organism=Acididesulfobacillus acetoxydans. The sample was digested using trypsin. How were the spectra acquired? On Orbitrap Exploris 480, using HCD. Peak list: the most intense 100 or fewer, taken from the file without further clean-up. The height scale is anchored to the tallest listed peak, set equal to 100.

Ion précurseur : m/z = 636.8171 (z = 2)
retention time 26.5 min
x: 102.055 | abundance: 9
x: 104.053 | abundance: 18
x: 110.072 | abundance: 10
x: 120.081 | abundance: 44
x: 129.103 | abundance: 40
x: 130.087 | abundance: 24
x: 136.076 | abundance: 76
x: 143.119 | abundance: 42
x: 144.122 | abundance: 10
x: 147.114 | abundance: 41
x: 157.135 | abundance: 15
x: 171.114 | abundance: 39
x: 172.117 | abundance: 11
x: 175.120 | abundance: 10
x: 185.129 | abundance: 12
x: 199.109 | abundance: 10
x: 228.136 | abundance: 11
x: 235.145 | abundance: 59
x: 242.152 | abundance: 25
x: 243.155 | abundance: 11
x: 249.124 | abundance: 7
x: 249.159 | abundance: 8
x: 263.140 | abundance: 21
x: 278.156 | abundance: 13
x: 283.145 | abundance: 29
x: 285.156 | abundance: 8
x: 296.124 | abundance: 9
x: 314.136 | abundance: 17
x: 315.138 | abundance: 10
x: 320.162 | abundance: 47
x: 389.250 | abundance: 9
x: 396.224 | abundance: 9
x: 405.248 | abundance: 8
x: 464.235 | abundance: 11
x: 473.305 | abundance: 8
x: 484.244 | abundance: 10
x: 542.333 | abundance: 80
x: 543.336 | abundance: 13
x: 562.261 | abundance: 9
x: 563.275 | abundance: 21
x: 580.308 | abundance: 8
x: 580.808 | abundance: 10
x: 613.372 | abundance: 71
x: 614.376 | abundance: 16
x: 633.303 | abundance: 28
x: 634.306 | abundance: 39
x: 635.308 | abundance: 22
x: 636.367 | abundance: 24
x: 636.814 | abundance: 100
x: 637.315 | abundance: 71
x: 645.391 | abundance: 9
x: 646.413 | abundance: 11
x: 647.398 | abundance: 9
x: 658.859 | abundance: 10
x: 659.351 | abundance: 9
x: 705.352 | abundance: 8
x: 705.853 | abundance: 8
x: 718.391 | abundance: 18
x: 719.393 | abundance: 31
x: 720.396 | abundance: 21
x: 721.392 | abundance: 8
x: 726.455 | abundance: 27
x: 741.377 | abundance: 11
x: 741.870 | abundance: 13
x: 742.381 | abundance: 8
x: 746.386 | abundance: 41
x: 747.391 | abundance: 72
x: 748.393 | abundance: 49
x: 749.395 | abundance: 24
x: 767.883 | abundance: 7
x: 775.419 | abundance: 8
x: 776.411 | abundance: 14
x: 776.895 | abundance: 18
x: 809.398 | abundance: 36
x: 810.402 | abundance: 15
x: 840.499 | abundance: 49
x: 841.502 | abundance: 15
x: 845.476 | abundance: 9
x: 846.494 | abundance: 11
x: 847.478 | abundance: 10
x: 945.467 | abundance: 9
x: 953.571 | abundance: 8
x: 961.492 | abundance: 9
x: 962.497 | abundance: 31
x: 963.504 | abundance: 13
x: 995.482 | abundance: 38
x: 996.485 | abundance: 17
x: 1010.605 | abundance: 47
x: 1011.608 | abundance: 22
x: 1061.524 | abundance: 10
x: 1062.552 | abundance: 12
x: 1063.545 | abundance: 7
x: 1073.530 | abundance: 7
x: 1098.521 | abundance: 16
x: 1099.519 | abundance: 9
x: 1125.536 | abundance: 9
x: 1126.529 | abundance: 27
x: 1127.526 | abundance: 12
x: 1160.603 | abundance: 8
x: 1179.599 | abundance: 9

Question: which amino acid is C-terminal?
It is lysine (K).

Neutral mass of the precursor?
The value is 1271.620 Da, the product of (m/z − 1.00728) and 2.

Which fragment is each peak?
147.11 y1, 278.16 y2, 464.24 y3, 962.50 y8, 563.28 y9(2+), 809.40 b7, 995.48 b8, 1126.53 b9, 129.10 y1-18, 130.09 y1-17, 945.47 y8-17, 283.15 a2, 1098.52 a9, 636.81 parent(2+), 104.05 immonium M, 120.08 immonium F, 136.08 immonium Y, 637.32 parent(2+) M+1, 810.40 b7 M+1, 963.50 y8 M+1, 996.49 b8 M+1, 1099.52 a9 M+1, 1127.53 b9 M+1

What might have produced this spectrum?
#1 FYGLRGDWMK (prob. 99%)
Apparently also in the isolation window: VYGLNIAPANIK/2 at m/z 636.87, with 263.14 b2, 320.16 b3, 542.33 y5, 613.37 y6, 726.46 y7, 840.50 y8, 1010.61 y10